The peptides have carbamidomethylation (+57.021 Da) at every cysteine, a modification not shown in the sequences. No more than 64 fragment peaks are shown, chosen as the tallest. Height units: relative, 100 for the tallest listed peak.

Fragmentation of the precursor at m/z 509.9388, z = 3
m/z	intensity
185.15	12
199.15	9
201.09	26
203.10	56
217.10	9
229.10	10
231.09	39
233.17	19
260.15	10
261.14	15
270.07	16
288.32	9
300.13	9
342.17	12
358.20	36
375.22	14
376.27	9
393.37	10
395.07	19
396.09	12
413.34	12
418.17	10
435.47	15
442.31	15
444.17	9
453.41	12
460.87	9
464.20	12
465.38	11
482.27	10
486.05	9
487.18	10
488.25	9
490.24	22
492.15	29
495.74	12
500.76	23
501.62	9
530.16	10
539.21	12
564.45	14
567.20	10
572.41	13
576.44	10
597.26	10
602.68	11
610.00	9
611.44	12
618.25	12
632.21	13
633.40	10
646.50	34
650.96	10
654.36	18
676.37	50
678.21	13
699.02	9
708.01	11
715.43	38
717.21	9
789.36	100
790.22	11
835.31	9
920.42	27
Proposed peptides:
1) LSSLPLMAPQSMPR (confidence 0.99)
Modifications: none | Elemental formula: C66H114N18O19S2 | Precursor error: -0.2 ppm | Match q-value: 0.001 | From protein: G2 and S phase-expressed protein 1 (Gtse1, Q8R080) | Organism: Mus musculus | Order taken from the database: P5-L6, M7-A8, S11-R14
Identified fragments: 201.09 b(2), 260.15 a(3), 288.32 b(3), 358.20 y(6)^2+, 490.24 y(4), 564.45 y(10)^2+, 611.44 b(6), 618.25 y(5), 708.01 y(13)^2+, 715.43 y(6)

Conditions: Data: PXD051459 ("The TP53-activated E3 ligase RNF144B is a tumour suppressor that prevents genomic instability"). organism=Mus musculus. Experimental condition: material: oncogene-expressing (E1A, HRas G12V) mouse embryonic fibroblasts; genotype: Rnf144b knockdown (shRNA); medium: DMEM with 10% FBS. The digestion used trypsin. The instrument in this experiment was Orbitrap Eclipse; ions were fragmented by HCD. Fragment masses are of low resolution, good to about 0.5 m/z.